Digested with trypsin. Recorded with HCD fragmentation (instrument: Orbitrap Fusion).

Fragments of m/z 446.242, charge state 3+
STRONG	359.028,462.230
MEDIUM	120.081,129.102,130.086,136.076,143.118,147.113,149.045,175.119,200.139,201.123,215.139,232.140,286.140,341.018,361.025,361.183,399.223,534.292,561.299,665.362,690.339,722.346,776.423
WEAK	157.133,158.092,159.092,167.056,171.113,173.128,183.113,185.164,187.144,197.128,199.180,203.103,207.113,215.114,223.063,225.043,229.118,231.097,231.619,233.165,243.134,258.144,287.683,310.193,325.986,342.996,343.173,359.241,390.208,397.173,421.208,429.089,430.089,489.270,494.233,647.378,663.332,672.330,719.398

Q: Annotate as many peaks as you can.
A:
175.119 → y1+
232.140 → y2+
361.183 → y3+
462.230 → y4+
231.619 → y4++
561.299 → y5+
690.339 → y6+
421.208 → b3+
534.292 → b4+
647.378 → b5+
776.423 → b6+
158.092 → y1-NH3+
215.114 → y2-NH3+
343.173 → y3-H2O+
672.330 → y6-H2O+
136.076 → imm(Y)

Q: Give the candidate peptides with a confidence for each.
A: YKEILEVTEGR
Certainty: 98%

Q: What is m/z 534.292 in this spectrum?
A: m/z 534.292 is assigned as b4+, that is, the first 4 residues (YKEI), charge 1+.